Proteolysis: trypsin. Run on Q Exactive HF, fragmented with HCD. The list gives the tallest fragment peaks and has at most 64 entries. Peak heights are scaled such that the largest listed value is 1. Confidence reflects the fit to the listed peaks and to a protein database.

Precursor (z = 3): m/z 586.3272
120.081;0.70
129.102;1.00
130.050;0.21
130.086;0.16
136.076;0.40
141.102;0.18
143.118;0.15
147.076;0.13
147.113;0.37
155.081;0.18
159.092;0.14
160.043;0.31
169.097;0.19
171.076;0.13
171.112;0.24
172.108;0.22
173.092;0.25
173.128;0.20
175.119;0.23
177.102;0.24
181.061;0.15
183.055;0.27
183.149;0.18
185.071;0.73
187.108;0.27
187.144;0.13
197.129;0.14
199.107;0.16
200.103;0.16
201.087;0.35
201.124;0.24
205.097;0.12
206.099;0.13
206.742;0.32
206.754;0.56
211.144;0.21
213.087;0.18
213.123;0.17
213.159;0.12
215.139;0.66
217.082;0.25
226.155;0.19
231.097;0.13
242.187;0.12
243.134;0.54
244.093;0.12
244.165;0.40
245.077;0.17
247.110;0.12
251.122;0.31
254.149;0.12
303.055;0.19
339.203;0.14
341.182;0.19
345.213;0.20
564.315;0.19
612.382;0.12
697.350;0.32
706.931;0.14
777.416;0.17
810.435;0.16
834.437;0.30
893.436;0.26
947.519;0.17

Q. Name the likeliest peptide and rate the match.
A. DPKDQLLLGPTYATPK (prob. 90%)

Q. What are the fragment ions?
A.
  147.113 y1
  244.165 y2
  345.213 y3
  777.416 y7
  834.437 y8
  947.519 y9
  213.087 b2
  341.182 b3
  697.350 b6
  810.435 b7
  129.102 y1-H2O
  130.086 y1-NH3
  226.155 y2-H2O
  136.076 Imm-Y

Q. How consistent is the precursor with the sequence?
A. The theoretical value, m/z 586.3208, yields a relative error of +10.8 ppm.

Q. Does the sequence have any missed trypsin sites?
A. 1: after K3.

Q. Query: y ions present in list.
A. y1, y2, y3, y7, y8 and y9.